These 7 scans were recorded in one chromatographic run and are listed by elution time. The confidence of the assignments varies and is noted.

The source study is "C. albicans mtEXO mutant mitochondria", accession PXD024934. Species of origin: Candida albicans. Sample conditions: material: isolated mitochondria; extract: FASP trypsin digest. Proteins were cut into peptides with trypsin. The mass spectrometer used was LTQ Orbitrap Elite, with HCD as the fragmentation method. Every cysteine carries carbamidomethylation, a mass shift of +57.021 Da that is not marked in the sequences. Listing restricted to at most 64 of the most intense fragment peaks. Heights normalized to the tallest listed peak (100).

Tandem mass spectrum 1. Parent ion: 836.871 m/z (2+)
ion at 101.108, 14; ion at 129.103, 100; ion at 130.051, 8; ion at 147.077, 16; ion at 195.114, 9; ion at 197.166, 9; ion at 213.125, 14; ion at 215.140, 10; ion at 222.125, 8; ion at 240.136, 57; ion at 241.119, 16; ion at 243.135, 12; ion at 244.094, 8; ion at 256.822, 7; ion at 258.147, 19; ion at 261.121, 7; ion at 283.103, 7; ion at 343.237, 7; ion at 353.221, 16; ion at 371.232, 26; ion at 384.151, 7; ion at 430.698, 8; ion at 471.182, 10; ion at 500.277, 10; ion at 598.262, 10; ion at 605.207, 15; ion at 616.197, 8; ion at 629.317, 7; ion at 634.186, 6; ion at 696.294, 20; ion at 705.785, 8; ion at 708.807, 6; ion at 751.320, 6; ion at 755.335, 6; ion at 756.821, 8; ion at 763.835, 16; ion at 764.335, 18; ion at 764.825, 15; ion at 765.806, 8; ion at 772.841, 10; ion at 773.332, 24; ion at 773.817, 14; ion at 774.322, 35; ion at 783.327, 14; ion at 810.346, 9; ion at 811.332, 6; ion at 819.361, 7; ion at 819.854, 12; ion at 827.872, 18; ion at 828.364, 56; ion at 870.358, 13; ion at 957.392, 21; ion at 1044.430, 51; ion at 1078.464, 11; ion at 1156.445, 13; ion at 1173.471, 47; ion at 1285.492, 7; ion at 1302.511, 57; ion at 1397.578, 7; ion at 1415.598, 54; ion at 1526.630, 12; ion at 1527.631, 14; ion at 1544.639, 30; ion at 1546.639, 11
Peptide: unassigned

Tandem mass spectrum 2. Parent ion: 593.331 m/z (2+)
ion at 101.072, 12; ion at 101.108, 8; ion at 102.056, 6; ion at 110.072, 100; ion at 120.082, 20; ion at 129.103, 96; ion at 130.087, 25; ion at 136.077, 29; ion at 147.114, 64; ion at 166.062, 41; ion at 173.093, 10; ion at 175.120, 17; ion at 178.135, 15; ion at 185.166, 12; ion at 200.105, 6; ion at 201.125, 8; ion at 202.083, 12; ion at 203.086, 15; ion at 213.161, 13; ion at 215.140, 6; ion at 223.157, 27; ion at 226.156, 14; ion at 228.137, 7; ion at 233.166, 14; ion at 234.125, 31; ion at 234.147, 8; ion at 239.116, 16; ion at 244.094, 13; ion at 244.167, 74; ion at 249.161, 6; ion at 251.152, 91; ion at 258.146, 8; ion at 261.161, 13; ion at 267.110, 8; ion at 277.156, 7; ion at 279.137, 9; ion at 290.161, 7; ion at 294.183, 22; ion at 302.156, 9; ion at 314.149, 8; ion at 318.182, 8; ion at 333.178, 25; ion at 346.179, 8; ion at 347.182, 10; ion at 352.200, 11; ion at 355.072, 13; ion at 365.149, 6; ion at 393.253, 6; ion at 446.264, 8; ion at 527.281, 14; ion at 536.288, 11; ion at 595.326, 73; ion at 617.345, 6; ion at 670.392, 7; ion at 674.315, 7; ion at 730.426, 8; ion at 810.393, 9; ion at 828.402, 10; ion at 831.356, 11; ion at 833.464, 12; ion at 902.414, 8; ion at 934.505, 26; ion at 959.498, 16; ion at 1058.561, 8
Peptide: LHTYAQNLPK picked at isotope +1
Confidence: very strong, 99%
Fragment assignments: 101.072 imm(Q), 101.108 imm(K), 110.072 imm(H), 129.103 y1-H2O+, 130.087 y1-NH3+, 136.077 imm(Y), 147.114 y1+, 200.105 int(AQ), 223.157 a2+, 226.156 y2-H2O+, 228.137 int(NL), 239.116 int(HT), 244.167 y2+, 251.152 b2+, 314.149 int(AQN), 352.200 b3+, 527.281 y9-H2O++, 536.288 y9++, 670.392 y6+, 810.393 b7-H2O+, 828.402 b7+, 833.464 y7+, 934.505 y8+

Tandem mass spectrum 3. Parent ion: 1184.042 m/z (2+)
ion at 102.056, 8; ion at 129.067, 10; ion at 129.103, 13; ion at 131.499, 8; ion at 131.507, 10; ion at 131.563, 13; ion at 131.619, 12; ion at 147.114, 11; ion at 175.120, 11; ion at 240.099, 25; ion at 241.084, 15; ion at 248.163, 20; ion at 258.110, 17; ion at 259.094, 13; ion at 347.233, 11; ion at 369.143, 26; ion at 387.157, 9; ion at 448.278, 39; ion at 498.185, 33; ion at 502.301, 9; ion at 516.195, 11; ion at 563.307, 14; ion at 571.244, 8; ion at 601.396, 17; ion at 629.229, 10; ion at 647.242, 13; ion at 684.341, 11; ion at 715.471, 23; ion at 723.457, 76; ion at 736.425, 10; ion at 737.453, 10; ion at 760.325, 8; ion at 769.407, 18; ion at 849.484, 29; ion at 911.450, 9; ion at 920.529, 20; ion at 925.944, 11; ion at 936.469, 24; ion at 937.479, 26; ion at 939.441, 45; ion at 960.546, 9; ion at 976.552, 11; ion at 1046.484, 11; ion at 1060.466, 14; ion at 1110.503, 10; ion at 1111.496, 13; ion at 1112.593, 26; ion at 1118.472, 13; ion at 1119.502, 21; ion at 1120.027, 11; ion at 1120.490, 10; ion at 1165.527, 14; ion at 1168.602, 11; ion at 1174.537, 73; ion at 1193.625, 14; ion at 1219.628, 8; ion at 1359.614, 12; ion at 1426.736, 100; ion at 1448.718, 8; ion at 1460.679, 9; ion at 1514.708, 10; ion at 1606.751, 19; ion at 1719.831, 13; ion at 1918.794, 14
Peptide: EQEEMIEEENEREKDTVTK picked at isotope +1
Confidence: very strong, 99%
Fragment assignments: 102.056 a1+, 129.103 y1-H2O+, 147.114 y1+, 240.099 b2-H2O+, 241.084 b2-NH3+, 248.163 y2+, 258.110 b2+, 347.233 y3+, 369.143 b3-H2O+, 387.157 b3+, 448.278 y4+, 498.185 b4-H2O+, 516.195 b4+, 563.307 y5+, 629.229 b5-H2O+, 647.242 b5+, 760.325 b6+, 925.944 y15++, 976.552 y8+, 1046.484 y17-NH3++, 1110.503 b18++, 1174.537 p-H2O++, 1219.628 y10+, 1460.679 y12-NH3+, 1606.751 y13+, 1719.831 y14+, 1918.794 b15+

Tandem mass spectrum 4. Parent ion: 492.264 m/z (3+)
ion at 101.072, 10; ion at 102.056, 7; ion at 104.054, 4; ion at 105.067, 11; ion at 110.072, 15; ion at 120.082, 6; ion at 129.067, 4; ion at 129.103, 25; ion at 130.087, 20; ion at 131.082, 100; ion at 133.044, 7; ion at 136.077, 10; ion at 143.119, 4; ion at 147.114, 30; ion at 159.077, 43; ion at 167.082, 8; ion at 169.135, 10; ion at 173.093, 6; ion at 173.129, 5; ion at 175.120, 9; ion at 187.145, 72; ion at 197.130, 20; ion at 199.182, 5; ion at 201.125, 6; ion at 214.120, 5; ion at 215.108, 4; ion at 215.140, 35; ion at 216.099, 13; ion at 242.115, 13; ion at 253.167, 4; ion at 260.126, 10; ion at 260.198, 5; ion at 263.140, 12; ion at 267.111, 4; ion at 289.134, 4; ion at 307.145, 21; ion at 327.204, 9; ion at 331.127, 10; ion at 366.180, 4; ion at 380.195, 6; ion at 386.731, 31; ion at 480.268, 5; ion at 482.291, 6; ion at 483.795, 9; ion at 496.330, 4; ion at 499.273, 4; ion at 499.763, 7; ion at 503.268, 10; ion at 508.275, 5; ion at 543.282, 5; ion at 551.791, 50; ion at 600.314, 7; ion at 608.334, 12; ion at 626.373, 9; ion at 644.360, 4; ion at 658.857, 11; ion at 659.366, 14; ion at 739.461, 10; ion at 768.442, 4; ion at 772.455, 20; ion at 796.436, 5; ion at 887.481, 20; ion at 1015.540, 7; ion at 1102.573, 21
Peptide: SATLSQDIRPVCK
Confidence: very strong, 99%
Fragment assignments: 101.072 imm(Q), 129.103 y1-H2O+, 130.087 y1-NH3+, 131.082 a2+, 133.044 imm(C(cam)), 147.114 y1+, 159.077 b2+, 169.135 int(PV-CO), 173.093 int(AT), 173.129 int(LS-CO), 187.145 int(TL-CO), 197.130 int(PV), 201.125 int(LS), 215.140 int(TL), 216.099 int(SQ), 242.115 b3-H2O+, 260.126 b3+, 289.134 y2-H2O+, 307.145 y2+, 331.127 int(SQD), 386.731 y6++, 499.273 y8-H2O++, 499.763 y8-NH3++, 503.268 y4+, 508.275 y8++, 543.282 y9-NH3++, 551.791 y9++, 608.334 y10++, 658.857 y11++, 659.366 y5+, 772.455 y6+, 887.481 y7+, 1015.540 y8+, 1102.573 y9+

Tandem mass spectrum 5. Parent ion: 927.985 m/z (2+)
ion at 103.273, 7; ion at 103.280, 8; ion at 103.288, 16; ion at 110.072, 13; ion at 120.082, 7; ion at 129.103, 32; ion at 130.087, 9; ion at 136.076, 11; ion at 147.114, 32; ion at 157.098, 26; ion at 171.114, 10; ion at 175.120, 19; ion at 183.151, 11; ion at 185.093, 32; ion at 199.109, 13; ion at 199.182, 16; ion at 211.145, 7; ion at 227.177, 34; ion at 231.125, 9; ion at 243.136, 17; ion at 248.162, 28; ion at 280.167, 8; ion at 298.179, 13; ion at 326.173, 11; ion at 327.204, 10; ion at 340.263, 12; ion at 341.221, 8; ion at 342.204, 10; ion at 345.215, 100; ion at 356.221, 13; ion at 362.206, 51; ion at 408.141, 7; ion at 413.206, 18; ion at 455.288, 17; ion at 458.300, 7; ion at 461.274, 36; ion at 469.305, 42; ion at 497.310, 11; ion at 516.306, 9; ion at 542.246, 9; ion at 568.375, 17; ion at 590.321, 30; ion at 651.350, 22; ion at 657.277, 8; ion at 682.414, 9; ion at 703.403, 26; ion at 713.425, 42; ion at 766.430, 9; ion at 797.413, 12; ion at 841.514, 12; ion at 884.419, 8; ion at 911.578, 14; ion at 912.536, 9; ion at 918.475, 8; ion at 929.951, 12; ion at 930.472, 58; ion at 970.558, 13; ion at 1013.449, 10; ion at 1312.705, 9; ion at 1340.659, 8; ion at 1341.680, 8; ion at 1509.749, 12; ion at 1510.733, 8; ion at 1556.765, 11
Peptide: SPIDEDNLEKPGTIPTK picked at isotope +1
Confidence: very strong, 99%
Fragment assignments: 129.103 y1-H2O+, 130.087 y1-NH3+, 147.114 y1+, 157.098 a2+, 185.093 b2+, 248.162 y2+, 280.167 b3-H2O+, 298.179 b3+, 326.173 int(PID), 327.204 y3-H2O+, 345.215 y3+, 413.206 b4+, 458.300 y4+, 542.246 b5+, 657.277 b6+, 713.425 y7+, 841.514 y8+, 918.475 p-H2O++, 970.558 y9+, 1013.449 b9+, 1509.749 b14+

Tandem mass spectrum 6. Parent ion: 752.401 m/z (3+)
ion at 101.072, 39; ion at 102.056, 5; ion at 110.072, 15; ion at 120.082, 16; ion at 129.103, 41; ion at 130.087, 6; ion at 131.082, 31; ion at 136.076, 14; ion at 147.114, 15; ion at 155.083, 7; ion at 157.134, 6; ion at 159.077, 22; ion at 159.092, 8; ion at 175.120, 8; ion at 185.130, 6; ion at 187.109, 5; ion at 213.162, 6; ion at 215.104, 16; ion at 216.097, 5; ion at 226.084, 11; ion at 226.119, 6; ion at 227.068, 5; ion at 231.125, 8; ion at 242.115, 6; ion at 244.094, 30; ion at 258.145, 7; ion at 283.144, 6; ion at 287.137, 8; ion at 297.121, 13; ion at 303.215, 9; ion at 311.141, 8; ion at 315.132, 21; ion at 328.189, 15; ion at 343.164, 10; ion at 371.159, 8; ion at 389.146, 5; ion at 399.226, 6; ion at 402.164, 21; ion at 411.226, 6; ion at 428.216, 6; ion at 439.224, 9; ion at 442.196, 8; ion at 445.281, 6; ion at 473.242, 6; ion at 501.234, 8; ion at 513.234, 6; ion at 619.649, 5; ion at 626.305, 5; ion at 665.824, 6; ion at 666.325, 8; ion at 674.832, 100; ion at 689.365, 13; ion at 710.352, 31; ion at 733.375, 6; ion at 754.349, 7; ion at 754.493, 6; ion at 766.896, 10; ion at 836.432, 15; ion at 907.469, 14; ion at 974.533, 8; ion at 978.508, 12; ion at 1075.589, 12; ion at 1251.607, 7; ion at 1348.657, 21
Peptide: KHVEDAVDNDKNVFVVGIQK picked at isotope +1
Confidence: very weak, 35%
Next best: KHVEDAVDNDKN[Deamidated]VFVVGIQK, very weak, 10%; another sequence or form, weak, 55%
The 1 Da shift has two readings: isotope or deamidation.
Fragment assignments, taking the likeliest candidate: 101.072 imm(Q), 102.056 imm(E), 110.072 imm(H), 120.082 imm(F), 129.103 y1-H2O+, 130.087 y1-NH3+, 147.114 y1+, 258.145 y2-NH3+, 445.281 y4+, 626.305 b11++, 1251.607 b11+

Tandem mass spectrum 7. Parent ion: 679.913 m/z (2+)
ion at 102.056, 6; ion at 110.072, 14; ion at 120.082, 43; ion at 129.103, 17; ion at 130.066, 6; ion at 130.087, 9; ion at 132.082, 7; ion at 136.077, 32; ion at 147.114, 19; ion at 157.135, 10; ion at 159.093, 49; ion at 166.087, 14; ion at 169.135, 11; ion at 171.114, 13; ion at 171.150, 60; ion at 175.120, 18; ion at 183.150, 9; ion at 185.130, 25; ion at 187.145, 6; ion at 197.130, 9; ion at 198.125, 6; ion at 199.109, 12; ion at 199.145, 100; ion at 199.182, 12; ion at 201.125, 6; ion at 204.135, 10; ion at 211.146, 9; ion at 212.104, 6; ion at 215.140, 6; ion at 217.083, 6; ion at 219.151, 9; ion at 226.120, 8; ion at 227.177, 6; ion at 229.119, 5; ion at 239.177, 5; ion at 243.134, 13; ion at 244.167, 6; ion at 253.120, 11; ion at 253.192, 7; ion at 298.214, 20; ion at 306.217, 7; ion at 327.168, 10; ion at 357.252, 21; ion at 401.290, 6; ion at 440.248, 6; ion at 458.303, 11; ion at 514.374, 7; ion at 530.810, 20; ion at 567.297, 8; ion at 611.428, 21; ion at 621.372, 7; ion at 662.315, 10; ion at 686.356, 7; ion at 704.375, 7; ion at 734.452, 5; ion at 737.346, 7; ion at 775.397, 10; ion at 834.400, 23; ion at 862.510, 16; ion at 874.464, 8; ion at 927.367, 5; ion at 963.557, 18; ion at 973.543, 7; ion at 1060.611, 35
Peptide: VVVPTGALYTPLK picked at isotope +1
Confidence: very strong, 99%
Fragment assignments: 129.103 y1-H2O+, 130.087 y1-NH3+, 136.077 imm(Y), 147.114 y1+, 157.135 int(AL-CO), 169.135 int(VP-CO), 171.114 int(PT-CO), 171.150 a2+, 183.150 int(PL-CO), 185.130 int(AL), 197.130 int(VP), 199.109 int(PT), 199.145 b2+, 211.146 int(PL), 298.214 b3+, 327.168 int(PTGA), 357.252 y3+, 458.303 y4+, 530.810 y10++, 734.452 y6+, 862.510 y8+, 963.557 y9+, 1060.611 y10+